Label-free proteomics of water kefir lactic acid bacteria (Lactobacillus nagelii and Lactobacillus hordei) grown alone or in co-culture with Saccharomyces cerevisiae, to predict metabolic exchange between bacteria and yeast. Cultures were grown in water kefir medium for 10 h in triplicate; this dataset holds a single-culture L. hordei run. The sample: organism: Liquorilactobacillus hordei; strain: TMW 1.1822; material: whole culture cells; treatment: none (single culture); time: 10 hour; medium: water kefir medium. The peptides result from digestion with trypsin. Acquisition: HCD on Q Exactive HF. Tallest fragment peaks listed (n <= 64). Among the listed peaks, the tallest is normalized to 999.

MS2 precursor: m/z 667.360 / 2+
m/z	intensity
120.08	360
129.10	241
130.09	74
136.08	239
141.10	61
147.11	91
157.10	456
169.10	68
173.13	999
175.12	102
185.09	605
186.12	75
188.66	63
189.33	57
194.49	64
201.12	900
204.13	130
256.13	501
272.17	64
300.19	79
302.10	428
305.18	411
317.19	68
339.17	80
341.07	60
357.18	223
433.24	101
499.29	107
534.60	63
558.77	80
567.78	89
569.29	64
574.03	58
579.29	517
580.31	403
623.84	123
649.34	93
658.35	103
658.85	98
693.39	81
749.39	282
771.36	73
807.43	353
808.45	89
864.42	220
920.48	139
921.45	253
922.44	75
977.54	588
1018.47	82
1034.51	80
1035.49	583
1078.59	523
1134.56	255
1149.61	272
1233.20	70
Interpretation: SPATGLNLFQTGK
Reliability: near certain
Modified residues: none
Formula: C59H96N16O19
Calculated monoisotopic mass: 1332.7038 Da
Explained intensity: 48%
Bonds covered: 11 of 12
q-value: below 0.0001
Protein: Solute-binding protein family 5 domain-containing protein (BSQ49_09670, A0A3S6QQU6)
Location: 250-262
Measured neutral mass: 1332.705 Da
Residues the ladder does not order: G5-L6
Assignments: 120.08 imm. F, 129.10 y(1)-H2O, 130.09 y(1)-NH3, 141.10 int PA-CO, 147.11 y(1), 157.10 a(2), 169.10 int PA, 185.09 b(2), 186.12 y(2)-H2O, 204.13 y(2), 256.13 b(3), 305.18 y(3), 339.17 b(4)-H2O, 357.18 b(4), 433.24 y(4), 580.31 y(5), 623.84 y(12)++, 658.35 precursor-H2O++, 658.85 precursor-NH3++, 693.39 y(6), 807.43 y(7), 977.54 y(9), 1078.59 y(10), 1149.61 y(11)